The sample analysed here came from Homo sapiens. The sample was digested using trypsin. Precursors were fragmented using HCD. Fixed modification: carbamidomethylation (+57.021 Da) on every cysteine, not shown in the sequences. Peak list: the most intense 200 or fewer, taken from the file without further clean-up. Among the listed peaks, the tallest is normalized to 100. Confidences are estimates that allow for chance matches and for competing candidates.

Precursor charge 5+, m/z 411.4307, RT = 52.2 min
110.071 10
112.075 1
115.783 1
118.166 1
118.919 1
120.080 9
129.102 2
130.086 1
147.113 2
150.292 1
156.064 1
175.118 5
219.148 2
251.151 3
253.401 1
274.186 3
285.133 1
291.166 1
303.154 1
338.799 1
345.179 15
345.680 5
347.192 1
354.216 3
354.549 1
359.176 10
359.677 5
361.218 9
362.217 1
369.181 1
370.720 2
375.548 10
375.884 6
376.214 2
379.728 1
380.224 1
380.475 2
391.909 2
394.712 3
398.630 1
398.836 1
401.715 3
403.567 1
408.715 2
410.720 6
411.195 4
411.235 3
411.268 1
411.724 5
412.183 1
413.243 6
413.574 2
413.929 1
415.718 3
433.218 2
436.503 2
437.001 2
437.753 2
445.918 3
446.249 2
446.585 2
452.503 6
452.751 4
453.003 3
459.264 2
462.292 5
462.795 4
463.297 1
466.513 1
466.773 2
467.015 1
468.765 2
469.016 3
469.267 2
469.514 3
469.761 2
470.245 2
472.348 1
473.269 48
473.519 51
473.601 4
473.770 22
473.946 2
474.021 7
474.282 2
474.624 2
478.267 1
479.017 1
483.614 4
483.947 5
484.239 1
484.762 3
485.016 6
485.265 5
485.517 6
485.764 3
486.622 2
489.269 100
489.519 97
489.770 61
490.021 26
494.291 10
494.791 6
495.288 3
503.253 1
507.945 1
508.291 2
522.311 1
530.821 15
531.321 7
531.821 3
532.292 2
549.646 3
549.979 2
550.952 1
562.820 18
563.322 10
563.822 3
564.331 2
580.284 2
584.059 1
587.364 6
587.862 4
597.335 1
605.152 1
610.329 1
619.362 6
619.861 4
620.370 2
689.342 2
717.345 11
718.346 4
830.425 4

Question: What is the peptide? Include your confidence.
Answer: VFREFHLHLRLPM(ox)SVR
P(correct): 99%

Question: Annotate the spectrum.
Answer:
175.118	y1 +R
274.186	y2 +V
361.218	y3 +S
303.154	y5^2 +PM(ox)
437.753	y7^2 +RL
494.291	y8^2 +L
562.820	y9^2 +H
375.548	y9^3
619.362	y10^2 +L
413.243	y10^3
445.918	b10^3
483.614	b11^3 +L
462.292	y8-64^2
530.821	y9-64^2
587.364	y10-64^2
219.148	a2
398.630	p-64^5
110.071	immonium H
120.080	immonium F
375.884	y9^3 isotope
413.574	y10^3 isotope
446.249	b10^3 isotope
446.585	b10^3 2nd isotope
462.795	y8-64^2 isotope
463.297	y8-64^2 2nd isotope
483.947	b11^3 isotope
494.791	y8^2 isotope
495.288	y8^2 2nd isotope
531.321	y9-64^2 isotope
531.821	y9-64^2 2nd isotope
563.322	y9^2 isotope
563.822	y9^2 2nd isotope
587.862	y10-64^2 isotope
619.861	y10^2 isotope

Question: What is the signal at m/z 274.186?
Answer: Assignment for m/z 274.186: y2, i.e. the last 2 residues (VR), charge 1+.

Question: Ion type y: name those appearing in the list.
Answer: y1, y2, y3, y5, y7, y8, y9 and y10.